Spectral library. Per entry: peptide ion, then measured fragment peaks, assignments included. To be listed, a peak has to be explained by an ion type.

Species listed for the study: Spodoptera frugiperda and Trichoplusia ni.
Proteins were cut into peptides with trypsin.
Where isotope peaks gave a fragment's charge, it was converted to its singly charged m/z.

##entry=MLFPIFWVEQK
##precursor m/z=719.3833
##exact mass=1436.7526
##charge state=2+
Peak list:
120.081   17 = F immonium | 129.102   2 = y1-H2O | 147.113   3 = y1 | 183.149   15 = PI-CO internal |
211.144   10 = PI internal | 217.137   70 = a2 | 245.132   47 = b2 | 257.162   2 = y2-H2O |
275.171   5 = y2 | 306.161   2 = FW-CO internal | 334.155   6 = FW internal | 358.213   15 = LFP internal |
386.204   9 = y3-H2O | 392.200   6 = b3 | 404.214   6 = y3 | 433.224   3 = FWV internal |
503.283   14 = y4 | 544.293   12 = PIFW internal | 562.264   2 = FWVE internal | 643.361   12 = PIFWV internal |
689.360   22 = y5 | 772.401   9 = PIFWVE internal | 836.432   44 = y6 | 949.515   17 = y7 |
1046.567   100 = y8 | 1193.634   28 = y9
//
Certainty: 99%

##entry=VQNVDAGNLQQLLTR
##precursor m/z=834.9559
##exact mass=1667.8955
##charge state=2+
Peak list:
175.119   5 = y1 | 186.124   8 = NV-CO internal | 200.139   1 = a2 | 211.108   8 = b2-NH3 |
214.118   4 = NV internal | 228.134   31 = b2 | 243.110   7 = QN internal | 276.167   7 = y2 |
325.151   7 = b3-NH3 | 329.145   1 = NVD internal | 342.177   26 = b3 | 389.252   8 = y3 |
413.252   4 = a4 | 441.247   3 = b4 | 457.205   3 = QNVD internal | 502.336   8 = y4 |
556.269   1 = b5 | 630.392   8 = y5 | 758.450   13 = y6 | 776.419   3 = y14-H2O^2 |
871.537   12 = y7 | 985.580   13 = y8 | 1042.604   48 = y9 | 1113.639   48 = y10 |
1228.666   100 = y11 | 1327.735   23 = y12 | 1424.739   6 = y13-NH3 | 1441.778   58 = y13 |
1552.804   3 = y14-NH3
//
Certainty: 99%

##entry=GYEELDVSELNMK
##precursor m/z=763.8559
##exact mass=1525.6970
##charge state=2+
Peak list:
129.102   6 = y1-H2O | 136.076   31 = Y immonium | 147.113   9 = y1 | 193.097   94 = a2 |
217.083   5 = SE internal | 221.092   52 = b2 | 229.118   5 = LD internal | 231.098   8 = EE-CO internal |
241.082   11 = EE-H2O internal | 259.092   28 = EE internal | 278.153   11 = y2 | 293.112   7 = YE internal |
350.135   23 = b3 | 375.170   10 = y3-NH3 | 392.196   33 = y3 | 431.178   5 = DVSE internal |
451.184   7 = a4 | 479.177   12 = b4 | 505.280   26 = y4 | 634.325   13 = y5 |
721.356   80 = y6 | 820.425   43 = y7 | 918.427   5 = y8-NH3 | 935.451   100 = y8 |
1048.535   60 = y9 | 1159.568   4 = y10-H2O | 1177.578   43 = y10 | 1288.618   6 = y11-H2O |
1306.618   22 = y11 | 1380.607   13 = b12 | 1526.708   47 = precursor
//
Certainty: 99%